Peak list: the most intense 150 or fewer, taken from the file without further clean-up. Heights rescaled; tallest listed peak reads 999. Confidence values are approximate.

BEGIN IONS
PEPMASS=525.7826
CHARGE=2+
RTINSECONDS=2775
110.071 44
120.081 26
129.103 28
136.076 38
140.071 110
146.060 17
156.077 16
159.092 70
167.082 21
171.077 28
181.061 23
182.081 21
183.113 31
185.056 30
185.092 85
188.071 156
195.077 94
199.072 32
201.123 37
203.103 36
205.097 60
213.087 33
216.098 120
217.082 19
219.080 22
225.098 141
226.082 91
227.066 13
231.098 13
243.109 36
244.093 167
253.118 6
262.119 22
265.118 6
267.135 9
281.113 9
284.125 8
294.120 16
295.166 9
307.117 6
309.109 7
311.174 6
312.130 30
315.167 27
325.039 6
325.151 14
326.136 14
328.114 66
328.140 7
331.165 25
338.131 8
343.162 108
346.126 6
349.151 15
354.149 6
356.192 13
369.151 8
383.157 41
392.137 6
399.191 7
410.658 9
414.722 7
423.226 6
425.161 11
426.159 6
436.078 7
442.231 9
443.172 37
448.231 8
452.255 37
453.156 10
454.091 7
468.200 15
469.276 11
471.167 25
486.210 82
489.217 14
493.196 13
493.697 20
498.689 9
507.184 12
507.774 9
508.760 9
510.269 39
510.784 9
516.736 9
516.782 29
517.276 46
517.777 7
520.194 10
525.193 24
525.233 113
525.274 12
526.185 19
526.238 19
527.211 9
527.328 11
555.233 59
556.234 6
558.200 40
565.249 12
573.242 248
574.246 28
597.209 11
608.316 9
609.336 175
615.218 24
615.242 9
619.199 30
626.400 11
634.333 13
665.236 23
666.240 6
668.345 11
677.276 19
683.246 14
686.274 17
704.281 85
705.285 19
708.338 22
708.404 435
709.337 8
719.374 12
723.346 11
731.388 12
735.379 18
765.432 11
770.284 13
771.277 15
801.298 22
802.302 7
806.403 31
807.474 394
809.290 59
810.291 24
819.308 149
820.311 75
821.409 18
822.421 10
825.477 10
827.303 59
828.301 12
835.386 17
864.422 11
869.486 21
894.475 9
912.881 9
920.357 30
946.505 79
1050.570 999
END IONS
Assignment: NEVVVRATY
Certainty: very strong, 99%
Monoisotopic mass: 1049.5506 Da; Error: +0.1 ppm; Explained intensity: 27%; Bond coverage: 5 of 8; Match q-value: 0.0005; From protein: Arf-GAP with Rho-GAP domain, ANK repeat and PH domain-containing protein 3 (ARAP3, Q8WWN8); Measured neutral mass: 1049.551 Da; Order not fixed by the main ion series: N1-E2, R6-T8
Peak assignments:
mz,ion
182.081,y1
510.269,y4
609.336,y5
708.404,y6
807.474,y7
244.093,b2
343.162,b3
442.231,b4
869.486,b8
265.118,y2-18
226.082,b2-18
227.066,b2-17
325.151,b3-18
326.136,b3-17
216.098,a2
315.167,a3
516.782,precursor-18(2+)
136.076,immonium Y
Apparently also in the isolation window: ETDMSHSGW (2+, m/z 525.20): y1 205.097, b2 231.098, y2 262.119, b3 346.126, y3 349.151, y4 486.210, y5 573.242, y6 704.281, y7 819.308, y8 920.357

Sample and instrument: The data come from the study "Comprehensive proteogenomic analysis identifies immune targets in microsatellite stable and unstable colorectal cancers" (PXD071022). Sample species: Homo sapiens. Experimental condition: material: primary tumor tissue (large intestine); clinical group: colorectal adenocarcinoma; extract: HLA class I peptides (W6/32 immunoprecipitation). No enzymatic digestion preceded the measurement of these peptides. The peptides were measured on Orbitrap Ascend.